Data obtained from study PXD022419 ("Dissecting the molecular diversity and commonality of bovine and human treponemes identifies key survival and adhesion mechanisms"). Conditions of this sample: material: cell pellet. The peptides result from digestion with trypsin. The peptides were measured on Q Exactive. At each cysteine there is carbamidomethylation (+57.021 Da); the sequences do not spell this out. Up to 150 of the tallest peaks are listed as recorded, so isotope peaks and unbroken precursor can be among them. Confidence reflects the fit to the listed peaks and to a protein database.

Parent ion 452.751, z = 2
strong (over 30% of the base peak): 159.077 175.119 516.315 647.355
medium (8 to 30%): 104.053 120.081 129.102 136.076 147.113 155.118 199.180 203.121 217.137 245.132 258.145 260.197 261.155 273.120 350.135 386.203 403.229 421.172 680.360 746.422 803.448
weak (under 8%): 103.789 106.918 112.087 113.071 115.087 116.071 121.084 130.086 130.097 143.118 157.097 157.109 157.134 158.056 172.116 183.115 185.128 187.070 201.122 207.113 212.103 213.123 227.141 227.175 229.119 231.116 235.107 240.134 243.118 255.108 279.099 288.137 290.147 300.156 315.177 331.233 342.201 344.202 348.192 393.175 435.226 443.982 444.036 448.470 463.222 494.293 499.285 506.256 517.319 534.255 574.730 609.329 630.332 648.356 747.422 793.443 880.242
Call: TGVMLIDR (near certain)
Modifications: none
Calculated mass: 903.4848 Da
Matched intensity: 69%
Bond coverage: 7 of 7
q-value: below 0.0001
Protein: Ferritin (ftnA, A0A0B7GY71)
Order not fixed by the main ion series: none
Peak identities:
104.053	immonium M
112.087	immonium R-NH3
129.102	internal GV-CO
157.097	internal GV
157.109	y(1)-H2O
159.077	b(2)
175.119	y(1)
199.180	internal LI-CO
201.122	internal ID-CO
203.121	internal VM-CO
217.137	internal ML-CO
227.175	internal LI
229.119	internal ID
231.116	internal VM
240.134	b(3)-H2O
245.132	internal ML
258.145	b(3)
273.120	y(2)-NH3
288.137	internal GVM
290.147	y(2)
315.177	y(5)-H2O++
342.201	internal LID
344.202	internal VML
386.203	y(3)-NH3
403.229	y(3)
499.285	y(4)-NH3
516.315	y(4)
517.319	y(4) 13C
630.332	y(5)-NH3
647.355	y(5)
648.356	y(5) 13C
746.422	y(6)
747.422	y(6) 13C
803.448	y(7)